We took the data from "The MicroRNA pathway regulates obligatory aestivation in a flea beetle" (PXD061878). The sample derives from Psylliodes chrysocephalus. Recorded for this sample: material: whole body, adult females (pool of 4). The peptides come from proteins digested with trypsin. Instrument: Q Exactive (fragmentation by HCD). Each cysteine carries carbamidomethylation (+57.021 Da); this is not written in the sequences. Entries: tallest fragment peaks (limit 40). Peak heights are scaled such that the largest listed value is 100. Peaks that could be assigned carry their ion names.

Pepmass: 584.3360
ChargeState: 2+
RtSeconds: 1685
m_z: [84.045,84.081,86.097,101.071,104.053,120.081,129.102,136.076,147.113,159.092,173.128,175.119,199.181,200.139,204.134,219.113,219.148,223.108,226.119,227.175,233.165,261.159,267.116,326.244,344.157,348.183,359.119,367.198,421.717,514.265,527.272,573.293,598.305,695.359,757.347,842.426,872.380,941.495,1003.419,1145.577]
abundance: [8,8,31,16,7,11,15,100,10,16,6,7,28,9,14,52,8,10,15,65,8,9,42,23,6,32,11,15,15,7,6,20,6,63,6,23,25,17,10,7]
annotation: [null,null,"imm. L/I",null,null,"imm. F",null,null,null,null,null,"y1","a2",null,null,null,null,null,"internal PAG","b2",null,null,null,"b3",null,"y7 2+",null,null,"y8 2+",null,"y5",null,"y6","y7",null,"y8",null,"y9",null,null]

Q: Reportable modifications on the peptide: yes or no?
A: No modification to report.

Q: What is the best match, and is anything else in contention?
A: ILVFPAGGTHR
Reliability: confident, 99%
Lower-ranked matches: none in contention

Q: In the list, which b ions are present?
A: b2 and b3.